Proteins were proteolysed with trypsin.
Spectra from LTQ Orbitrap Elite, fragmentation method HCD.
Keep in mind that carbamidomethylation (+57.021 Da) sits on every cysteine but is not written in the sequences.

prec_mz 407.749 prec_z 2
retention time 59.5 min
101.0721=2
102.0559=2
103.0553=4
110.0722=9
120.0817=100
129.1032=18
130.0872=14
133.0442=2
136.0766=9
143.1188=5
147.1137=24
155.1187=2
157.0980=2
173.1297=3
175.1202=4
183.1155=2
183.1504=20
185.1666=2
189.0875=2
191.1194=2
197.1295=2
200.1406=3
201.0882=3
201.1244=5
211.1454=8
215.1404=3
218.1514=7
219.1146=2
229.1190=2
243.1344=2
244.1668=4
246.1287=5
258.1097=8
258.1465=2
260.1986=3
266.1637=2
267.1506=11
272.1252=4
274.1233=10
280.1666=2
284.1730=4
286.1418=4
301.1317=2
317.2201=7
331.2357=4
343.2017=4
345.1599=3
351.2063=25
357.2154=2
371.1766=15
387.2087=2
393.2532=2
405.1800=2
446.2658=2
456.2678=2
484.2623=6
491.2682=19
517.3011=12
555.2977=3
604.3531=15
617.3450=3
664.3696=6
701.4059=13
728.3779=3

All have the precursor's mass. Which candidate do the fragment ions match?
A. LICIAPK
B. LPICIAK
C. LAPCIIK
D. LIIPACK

Option B, LPICIAK. Matched b and y ion counts: 5 for A, 9 for B, 5 for C and 3 for D.

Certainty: 0.99
Explained peaks: 129.1032: y_1-H2O | 130.0872: y_1-NH3 | 133.0442: imm(C(cam)) | 147.1137: y_1 | 183.1504: a_2 | 200.1406: y_2-H2O | 201.1244: y_2-NH3 | 211.1454: b_2 | 218.1514: y_2 | 331.2357: y_3 | 345.1599: int CIA | 351.2063: y_6++ | 371.1766: int PIC | 387.2087: int ICI | 456.2678: a_4 | 484.2623: b_4 | 491.2682: y_4 | 555.2977: int PICIA | 604.3531: y_5 | 701.4059: y_6
Probable second peptide in the scan: FFAEGIK, 2+, precursor 406.22. Ions: 260.1986: y_2 | 317.2201: y_3 | 446.2658: y_4 | 517.3011: y_5 | 664.3696: y_6